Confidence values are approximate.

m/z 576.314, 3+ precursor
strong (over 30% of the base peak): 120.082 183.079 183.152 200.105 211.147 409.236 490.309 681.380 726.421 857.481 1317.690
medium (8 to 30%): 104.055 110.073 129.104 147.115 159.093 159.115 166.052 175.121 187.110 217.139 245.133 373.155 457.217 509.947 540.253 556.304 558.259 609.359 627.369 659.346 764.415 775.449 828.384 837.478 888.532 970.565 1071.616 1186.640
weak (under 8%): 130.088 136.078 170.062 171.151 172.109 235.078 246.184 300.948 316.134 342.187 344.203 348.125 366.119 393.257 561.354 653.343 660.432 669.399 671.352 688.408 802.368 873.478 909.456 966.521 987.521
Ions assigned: 147.115: y1, 246.184: y2, 393.257: y3, 490.309: y4, 627.369: y5, 857.481: y7, 970.565: y8, 1071.616: y9, 1186.640: y10, 1317.690: y11, 659.346: y11++, 764.415: y13++, 509.947: y13+++, 200.105: b2, 129.104: y1-H2O, 130.088: y1-NH3, 183.079: b2-NH3, 172.109: a2, 183.152: int(PI-CO), 211.147: int(PI), 217.139: int(IM-CO), 245.133: int(IM), 342.187: int(PIM), 344.203: int(IMV), 348.125: int(MDT), 457.217: int(PIMD), 671.352: int(PIMDTI), 104.055: Imm-M, 110.073: Imm-H, 120.082: Imm-F
ID: AQPIMDTIMVHPFVK (prob. 99%)
Mods: none; Share of listed intensity explained: 63%; Bonds covered: 11 of 14; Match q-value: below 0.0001; Neutral mass: 1725.920 Da; Residues the ladder does not order: A1-Q2, P3-I4, M9-V10
Another precursor seems to contribute: M(ox)SMVFQNFGLFPHR, charge 3, m/z 576.29; its peaks: 175.121: y1, 235.078: b2, 366.119: b3, 409.236: y3, 556.304: y4, 873.478: y7, 987.521: y8

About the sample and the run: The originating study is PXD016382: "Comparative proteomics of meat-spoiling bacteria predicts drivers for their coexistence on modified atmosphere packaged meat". Proteins were cut into peptides with trypsin. Spectra were recorded on Q Exactive HF-X using HCD fragmentation.